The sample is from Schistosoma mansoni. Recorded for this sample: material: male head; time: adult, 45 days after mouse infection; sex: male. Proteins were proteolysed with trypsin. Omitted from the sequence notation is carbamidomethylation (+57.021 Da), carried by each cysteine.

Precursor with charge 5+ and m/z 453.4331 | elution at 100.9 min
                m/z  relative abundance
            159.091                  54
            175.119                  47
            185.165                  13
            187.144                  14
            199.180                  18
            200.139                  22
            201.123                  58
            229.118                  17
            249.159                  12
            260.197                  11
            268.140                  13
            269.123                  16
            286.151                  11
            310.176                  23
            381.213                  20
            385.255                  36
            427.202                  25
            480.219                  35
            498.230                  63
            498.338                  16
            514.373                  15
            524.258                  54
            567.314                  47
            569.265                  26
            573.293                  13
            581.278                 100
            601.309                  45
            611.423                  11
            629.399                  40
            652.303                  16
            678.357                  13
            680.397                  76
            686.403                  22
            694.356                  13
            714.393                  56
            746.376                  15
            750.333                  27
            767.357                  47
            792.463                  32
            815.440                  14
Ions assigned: y1+ +R (175.119), y3+ +HD (427.202), y4+ +P (524.258), y5+ +G (581.278), y6+ +W (767.357), b2+ +ER (286.151), b4+ +PD (498.230), b5+ +A (569.265), y6-NH3+ (750.333), b2-H2O+ (268.140), b2-NH3+ (269.123), b4-H2O+ (480.219), b6-H2O+ (652.303), imm. W (159.091)
Ranking:
- ERPDATIFRPAEIWGPHDR - 90%
Chemical formula: C101H151N31O29 | Mass error: -0.1 ppm | Backbone bonds with an ion: 8 of 18 | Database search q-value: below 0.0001 | Precursor neutral mass: 2262.129 Da | Order not fixed by the main ion series: E1-R2, P3-D4, T6-I13, H17-D18